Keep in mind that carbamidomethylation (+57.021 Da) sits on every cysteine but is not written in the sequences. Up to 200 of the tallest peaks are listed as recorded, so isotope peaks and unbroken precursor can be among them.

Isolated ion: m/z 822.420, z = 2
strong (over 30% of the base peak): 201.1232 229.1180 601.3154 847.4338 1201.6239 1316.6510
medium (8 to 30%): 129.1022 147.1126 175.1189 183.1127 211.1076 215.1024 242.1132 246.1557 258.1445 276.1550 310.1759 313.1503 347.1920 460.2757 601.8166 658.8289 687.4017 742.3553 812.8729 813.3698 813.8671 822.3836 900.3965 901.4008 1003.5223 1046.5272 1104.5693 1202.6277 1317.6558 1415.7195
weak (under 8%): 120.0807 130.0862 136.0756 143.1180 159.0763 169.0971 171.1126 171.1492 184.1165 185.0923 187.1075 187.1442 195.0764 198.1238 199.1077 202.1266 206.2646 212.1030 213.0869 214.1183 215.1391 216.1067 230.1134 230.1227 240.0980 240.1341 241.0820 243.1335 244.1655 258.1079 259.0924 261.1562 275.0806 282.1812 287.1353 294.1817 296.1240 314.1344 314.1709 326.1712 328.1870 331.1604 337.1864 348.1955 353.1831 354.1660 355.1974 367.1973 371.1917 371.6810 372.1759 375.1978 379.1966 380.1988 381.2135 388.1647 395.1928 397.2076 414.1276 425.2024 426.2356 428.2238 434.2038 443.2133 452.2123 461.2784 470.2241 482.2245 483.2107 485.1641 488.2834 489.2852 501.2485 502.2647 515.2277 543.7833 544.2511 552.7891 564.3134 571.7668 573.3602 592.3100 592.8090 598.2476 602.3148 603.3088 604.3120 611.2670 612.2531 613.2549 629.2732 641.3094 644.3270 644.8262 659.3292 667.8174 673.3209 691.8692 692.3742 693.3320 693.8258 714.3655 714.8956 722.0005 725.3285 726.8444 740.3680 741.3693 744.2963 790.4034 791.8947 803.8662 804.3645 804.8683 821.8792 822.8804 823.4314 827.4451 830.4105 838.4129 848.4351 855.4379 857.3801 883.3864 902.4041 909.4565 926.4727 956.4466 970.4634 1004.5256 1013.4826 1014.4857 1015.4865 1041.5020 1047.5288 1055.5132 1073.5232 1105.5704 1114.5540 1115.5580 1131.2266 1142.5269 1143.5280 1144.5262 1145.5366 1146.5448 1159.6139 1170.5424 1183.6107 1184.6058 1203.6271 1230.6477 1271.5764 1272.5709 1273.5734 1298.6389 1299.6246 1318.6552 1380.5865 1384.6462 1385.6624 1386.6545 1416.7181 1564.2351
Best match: EVVDPTK(fo)CNLLAEK (0.90)
Mods: formylation on K7
Elemental formula: C70H118N18O25S
Calculated mass: 1642.8236 Da
Share of listed intensity explained: 64%
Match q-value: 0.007
Precursor neutral mass: 1642.825 Da
Ion assignments: 601.3154 is y10++ | 1201.6239 is y10 | 201.1232 is a2 | 229.1180 is b2 | 1316.6510 is y11 | 847.4338 is y7 | 601.8166 is y10++ M+1 | 347.1920 is y3 | 215.1024 is internal VD | 1202.6277 is y10 M+1 | 310.1759 is b3-H2O | 211.1076 is b2-H2O | 1003.5223 is y8 | 1104.5693 is y9 | 460.2757 is y4 | 147.1126 is y1 | 1415.7195 is y12 | 276.1550 is y2 | 258.1445 is y2-H2O | 1317.6558 is y11 M+1 | 129.1022 is y1-H2O | 658.8289 is y11++ | 687.4017 is y6 | 742.3553 is internal PTK(fo)CNL | 443.2133 is b4 | 425.2024 is b4-H2O | 199.1077 is internal PT | 337.1864 is internal PTK(fo)-H2O | 328.1870 is b3 | 592.3100 is y10-H2O++ | 355.1974 is internal PTK(fo) | 130.0862 is y1-NH3 | 848.4351 is y7 M+1 | 171.1126 is internal PT-CO | 573.3602 is y5 | 187.1075 is internal VD-CO | 1183.6107 is y10-H2O | 629.2732 is internal PTK(fo)CN | 552.7891 is y9++ | 296.1240 is internal DPT-H2O | 1416.7181 is y12 M+1 | 659.3292 is y11++ M+1 | 1004.5256 is y8 M+1 | 602.3148 is y10++ M+2 | 314.1344 is internal DPT | 1105.5704 is y9 M+1 | 185.0923 is internal DP-CO | 641.3094 is b6 | 213.0869 is internal DP | 1184.6058 is y10-H2O M+1 | 515.2277 is internal PTK(fo)C | 1203.6271 is y10 M+2 | 314.1709 is internal VVD | 388.1647 is internal CNL | 470.2241 is internal DPTK(fo) | 502.2647 is y8++ | 544.2511 is internal K(fo)CNL | 230.1227 is b2 M+1 | 1299.6246 is y11-NH3 | 543.7833 is y9-H2O++ | 501.2485 is internal CNLL | 1318.6552 is y11 M+2 | 348.1955 is y3 M+1 | 1298.6389 is y11-H2O | 202.1266 is a2 M+1 | 592.8090 is y10-H2O++ M+1 | 830.4105 is y7-NH3 | 461.2784 is y4 M+1 | 275.0806 is internal CN | 216.1067 is internal VD M+1

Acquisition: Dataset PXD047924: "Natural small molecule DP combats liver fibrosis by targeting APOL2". This one is from Homo sapiens. Recorded for this sample: strain: LX-2; material: hepatic stellate cells (live-cell labeling); comparison: 20 µM DP-PT probe versus 20 µM DP-PT probe plus 100 µM DP. The proteins were cleaved with trypsin. Peptides were fragmented with HCD and the spectra were recorded on Q Exactive.